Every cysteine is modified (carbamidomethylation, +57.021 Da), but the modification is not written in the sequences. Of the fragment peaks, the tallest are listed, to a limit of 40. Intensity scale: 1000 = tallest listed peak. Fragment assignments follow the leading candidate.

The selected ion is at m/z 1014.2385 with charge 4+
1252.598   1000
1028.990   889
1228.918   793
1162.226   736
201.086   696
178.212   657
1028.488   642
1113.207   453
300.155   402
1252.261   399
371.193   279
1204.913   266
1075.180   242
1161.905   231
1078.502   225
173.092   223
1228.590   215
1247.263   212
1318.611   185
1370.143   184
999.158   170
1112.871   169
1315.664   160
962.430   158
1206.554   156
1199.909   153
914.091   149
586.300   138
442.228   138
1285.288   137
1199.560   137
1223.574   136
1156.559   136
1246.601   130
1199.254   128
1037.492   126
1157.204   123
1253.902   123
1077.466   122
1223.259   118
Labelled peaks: y4 at 586.30, y7 at 962.43, y8 at 1077.47, y10 at 1318.61, y15^2 at 1028.49, y21^2 at 1370.14, y25^3 at 1075.18, y26^3 at 1112.87, y27^3 at 1161.91, y28^3 at 1204.91, y29^3 at 1228.59, y30^3 at 1252.26, y31^3 at 1285.29, b2 at 201.09, b3 at 300.16, b4 at 371.19, b5 at 442.23, b12 at 1315.66, b11-17 at 1199.56, a2 at 173.09, y15^2 13C at 1028.99, y26^3 13C at 1113.21, y29^3 13C at 1228.92, y30^3 13C at 1252.60
Suggested sequence: AEVAAEFLNDRVPNCNVVPHFNK(+114.04)IQDFNDTFYR (high)
PTMs: a diglycine remnant of ubiquitin on K23
Formula: C180H265N51O55S
Calculated monoisotopic mass: 4052.9228 Da
Bonds covered: 13 of 32
Taxon: Homo sapiens

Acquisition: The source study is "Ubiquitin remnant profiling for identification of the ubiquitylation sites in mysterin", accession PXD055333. The sample is from Homo sapiens. Sample conditions: strain: HEK293T; material: cells; genotype: mysterin ATPase mutant (K2426A/K2775A) overexpression; extract: K-ε-GG ubiquitin remnant peptide enrichment. The enzyme used for digestion was trypsin. Acquisition: HCD on Orbitrap Fusion Lumos.